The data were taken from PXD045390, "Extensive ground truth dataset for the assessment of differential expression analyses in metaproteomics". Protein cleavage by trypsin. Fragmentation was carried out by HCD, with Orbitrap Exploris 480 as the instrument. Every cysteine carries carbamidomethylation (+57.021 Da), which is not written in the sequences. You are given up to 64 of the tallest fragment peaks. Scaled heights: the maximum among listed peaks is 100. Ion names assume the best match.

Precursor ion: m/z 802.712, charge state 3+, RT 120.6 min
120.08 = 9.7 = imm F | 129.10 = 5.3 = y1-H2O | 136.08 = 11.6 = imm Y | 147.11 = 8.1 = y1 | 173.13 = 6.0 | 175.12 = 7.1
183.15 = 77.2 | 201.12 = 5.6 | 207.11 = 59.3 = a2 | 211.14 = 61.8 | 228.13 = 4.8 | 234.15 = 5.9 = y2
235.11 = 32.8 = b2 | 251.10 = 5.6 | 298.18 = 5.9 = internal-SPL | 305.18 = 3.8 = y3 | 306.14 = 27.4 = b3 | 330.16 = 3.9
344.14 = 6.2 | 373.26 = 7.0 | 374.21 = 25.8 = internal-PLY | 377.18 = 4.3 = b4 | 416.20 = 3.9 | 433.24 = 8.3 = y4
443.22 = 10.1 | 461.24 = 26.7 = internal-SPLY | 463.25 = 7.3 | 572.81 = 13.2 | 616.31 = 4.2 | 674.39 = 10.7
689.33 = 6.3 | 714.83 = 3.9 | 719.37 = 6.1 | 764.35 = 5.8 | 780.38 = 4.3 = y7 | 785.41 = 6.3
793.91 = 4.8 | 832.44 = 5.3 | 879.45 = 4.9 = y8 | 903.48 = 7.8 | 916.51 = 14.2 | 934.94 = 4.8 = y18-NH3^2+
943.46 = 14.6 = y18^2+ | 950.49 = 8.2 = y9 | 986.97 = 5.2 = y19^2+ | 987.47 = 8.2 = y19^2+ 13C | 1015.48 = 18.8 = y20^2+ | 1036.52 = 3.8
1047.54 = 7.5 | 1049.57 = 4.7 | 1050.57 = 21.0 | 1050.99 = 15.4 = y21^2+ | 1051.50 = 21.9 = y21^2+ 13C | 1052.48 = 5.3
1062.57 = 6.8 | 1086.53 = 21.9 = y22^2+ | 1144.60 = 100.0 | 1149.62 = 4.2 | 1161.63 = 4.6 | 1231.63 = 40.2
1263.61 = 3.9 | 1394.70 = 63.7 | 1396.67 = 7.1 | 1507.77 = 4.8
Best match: SFAAGSPLYAEGGPLAVAFEQASK, carrying a calcium ion in place of two protons (+37.947 Da) at an undetermined site
How sure: 90%